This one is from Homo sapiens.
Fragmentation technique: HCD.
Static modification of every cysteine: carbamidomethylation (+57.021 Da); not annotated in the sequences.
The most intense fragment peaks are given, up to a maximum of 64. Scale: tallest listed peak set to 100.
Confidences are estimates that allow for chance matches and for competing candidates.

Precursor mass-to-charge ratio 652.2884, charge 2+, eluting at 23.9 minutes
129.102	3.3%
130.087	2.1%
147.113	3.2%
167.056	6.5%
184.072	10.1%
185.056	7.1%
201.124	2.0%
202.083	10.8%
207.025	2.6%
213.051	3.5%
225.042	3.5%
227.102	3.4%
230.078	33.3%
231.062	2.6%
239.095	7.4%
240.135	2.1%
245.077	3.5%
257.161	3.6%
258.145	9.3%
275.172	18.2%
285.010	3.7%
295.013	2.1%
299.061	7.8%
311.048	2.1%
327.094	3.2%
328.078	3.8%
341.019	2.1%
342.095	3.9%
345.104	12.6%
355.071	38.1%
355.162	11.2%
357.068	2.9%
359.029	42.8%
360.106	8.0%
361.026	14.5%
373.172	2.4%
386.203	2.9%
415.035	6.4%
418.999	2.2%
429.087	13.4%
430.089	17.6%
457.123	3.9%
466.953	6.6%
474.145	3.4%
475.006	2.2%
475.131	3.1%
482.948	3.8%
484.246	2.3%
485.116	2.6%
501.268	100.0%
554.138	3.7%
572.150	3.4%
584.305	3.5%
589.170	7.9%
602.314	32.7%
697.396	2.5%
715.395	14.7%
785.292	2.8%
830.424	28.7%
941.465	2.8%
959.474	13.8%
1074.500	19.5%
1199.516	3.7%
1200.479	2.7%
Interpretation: NDDEDLTPEQK - 0.99
Chemical formula: C52H82N14O25
Error: +3.6 ppm
Cleavages seen: 8 of 10
Organism: Homo sapiens
Stretches of unproven order: N1-D2, P8-E9
Fragment annotation: 129.102 (y1-18), 130.087 (y1-17), 147.113 (y1), 202.083 (a2), 213.051 (b2-17), 227.102 (int(PE)), 230.078 (b2), 231.062 (int(DD)), 245.077 (int(DE)), 257.161 (y2-18), 258.145 (y2-17), 275.172 (y2), 327.094 (b3-18), 328.078 (b3-17), 342.095 (int(DDE-18)), 345.104 (b3), 355.162 (int(PEQ)), 360.106 (int(DDE)), 386.203 (y3-18), 457.123 (b4-17), 474.145 (b4), 475.131 (int(DDED)), 484.246 (y4-17), 501.268 (y4), 572.150 (b5-17), 584.305 (y5-18), 589.170 (b5), 602.314 (y5), 697.396 (y6-18), 715.395 (y6), 785.292 (b7-18), 830.424 (y7), 941.465 (y8-18), 959.474 (y8), 1074.500 (y9)